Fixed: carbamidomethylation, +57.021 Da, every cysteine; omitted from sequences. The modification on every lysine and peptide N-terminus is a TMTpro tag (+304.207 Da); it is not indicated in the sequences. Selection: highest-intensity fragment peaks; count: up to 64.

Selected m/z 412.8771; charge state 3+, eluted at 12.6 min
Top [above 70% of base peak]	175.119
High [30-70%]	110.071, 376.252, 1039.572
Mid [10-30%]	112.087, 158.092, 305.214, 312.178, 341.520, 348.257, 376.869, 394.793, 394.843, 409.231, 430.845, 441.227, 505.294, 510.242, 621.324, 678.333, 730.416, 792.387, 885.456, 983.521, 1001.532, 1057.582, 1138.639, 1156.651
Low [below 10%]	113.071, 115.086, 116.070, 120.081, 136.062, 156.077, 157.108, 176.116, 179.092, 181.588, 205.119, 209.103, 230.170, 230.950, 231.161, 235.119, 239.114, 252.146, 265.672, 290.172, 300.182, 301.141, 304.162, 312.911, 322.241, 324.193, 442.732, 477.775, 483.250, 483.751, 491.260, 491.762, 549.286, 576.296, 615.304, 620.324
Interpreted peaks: 175.119 (y1 +R); 312.178 (y2 +H); 409.231 (y3 +P); 205.119 (y3++); 231.161 (b1++ +R); 324.193 (b3++ +EG); 157.108 (y1-H2O); 158.092 (y1-NH3); 549.286 (y5-H3PO4); 678.333 (y6-H3PO4); 730.416 (b4-H3PO4); 110.071 (H immonium); 112.087 (R-NH3 immonium); 305.214 (whole tag)
Likeliest peptide: REGT[Phospho]PHR
Certainty: very high, 99%
Close rivals: nothing close
Elemental formula: C42[13C]7H83N16[15N]2O17P
Explained intensity: 36%
Protein match: Chromodomain-helicase-DNA-binding protein 9 (Chd9, Q8BYH8)
Protein positions: 2205-2211
Organism: Mus musculus
Neutral mass: 1235.609 Da

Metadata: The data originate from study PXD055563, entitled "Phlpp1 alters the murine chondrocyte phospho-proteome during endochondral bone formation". In terms of species, the sample is from Mus musculus. Recorded for this sample: material: chondrocytes; extract: phosphopeptide enriched (Fe-NTA); fraction: 07. Protease for the digest: trypsin. Spectrometer: Orbitrap Fusion Lumos.